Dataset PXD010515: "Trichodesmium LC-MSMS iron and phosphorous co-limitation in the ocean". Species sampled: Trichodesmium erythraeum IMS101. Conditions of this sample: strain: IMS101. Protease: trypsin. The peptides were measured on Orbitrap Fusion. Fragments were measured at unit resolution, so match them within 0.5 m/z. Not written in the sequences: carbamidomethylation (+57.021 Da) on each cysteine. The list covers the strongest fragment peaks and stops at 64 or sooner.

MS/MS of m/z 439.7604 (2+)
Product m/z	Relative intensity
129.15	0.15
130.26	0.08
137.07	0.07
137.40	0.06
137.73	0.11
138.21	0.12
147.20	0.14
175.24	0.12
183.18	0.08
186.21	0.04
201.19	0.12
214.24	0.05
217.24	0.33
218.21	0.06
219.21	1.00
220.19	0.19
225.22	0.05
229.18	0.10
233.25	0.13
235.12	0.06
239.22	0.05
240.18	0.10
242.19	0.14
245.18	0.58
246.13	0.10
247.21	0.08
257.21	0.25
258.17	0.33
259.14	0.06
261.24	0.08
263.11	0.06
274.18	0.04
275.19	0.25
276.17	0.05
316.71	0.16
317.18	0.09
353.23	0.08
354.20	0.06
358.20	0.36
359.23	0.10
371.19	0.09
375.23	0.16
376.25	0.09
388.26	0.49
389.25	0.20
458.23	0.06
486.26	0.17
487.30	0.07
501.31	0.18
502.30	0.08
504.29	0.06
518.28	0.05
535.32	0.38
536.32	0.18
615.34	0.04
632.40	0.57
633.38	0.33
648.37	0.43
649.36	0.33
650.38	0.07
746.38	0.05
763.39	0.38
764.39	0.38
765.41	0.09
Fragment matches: 147.20 [y1], 275.19 [y2], 388.26 [y3], 535.32 [y4], 632.40 [y5], 316.71 [y5^2], 129.15 [y1-18], 257.21 [y2-18], 258.17 [y2-17], 518.28 [y4-17], 615.34 [y5-17], 229.18 [b2-18], 219.21 [a2]
Sequence: FVPFLQK (very high)
Formula: C45H67N9O9
Mass error: +0.1 ppm
Explained intensity: 35%
Bond coverage: 5 of 6
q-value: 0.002
Source protein: DUF2267 domain-containing protein (Tery_1989, Q113T4)
Location: 13-19
Species: Trichodesmium erythraeum
Observed mass: 877.506 Da
Stretches of unproven order: F1-V2